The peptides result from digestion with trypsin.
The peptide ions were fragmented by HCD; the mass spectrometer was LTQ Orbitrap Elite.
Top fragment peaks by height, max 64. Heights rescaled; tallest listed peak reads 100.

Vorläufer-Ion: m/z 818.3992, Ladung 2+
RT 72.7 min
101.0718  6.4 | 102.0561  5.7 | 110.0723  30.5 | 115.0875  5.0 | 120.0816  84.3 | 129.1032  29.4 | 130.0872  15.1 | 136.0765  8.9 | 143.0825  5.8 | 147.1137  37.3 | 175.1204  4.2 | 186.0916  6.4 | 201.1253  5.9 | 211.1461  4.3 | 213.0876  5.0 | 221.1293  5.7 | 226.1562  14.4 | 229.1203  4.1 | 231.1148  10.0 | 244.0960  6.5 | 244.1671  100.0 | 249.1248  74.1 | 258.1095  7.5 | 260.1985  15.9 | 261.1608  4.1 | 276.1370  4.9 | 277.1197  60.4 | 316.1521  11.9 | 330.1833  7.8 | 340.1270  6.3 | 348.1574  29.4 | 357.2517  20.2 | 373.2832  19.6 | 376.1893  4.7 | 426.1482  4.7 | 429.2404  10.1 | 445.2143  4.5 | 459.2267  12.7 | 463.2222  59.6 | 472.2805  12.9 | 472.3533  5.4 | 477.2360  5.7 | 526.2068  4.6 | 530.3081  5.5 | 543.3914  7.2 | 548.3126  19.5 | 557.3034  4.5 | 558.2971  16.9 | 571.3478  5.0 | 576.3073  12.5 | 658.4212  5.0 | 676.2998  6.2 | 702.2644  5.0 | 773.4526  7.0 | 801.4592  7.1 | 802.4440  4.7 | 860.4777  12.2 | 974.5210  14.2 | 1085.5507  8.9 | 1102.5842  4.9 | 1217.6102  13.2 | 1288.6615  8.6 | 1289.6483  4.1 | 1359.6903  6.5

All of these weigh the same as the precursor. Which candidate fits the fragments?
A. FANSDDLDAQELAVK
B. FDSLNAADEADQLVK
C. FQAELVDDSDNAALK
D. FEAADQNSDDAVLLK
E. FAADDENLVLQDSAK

Chosen: D (FEAADQNSDDAVLLK). Compare the matched b and y ions: 1 for A, 4 for B, 3 for C, 15 for D and 1 for E.

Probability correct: 0.99
Ion assignments:
101.0718  Q immonium
102.0561  E immonium
115.0875  int AA-CO
120.0816  F immonium
129.1032  y1-H2O
130.0872  y1-NH3
143.0825  int AA
147.1137  y1
244.0960  int DQ
249.1248  a2
258.1095  int AAD
260.1985  y2
277.1197  b2
348.1574  b3
373.2832  y3
472.3533  y4
543.3914  y5
658.4212  y6
773.4526  y7
860.4777  y8
974.5210  y9
1085.5507  y10-NH3
1102.5842  y10
1217.6102  y11
1288.6615  y12
1359.6903  y13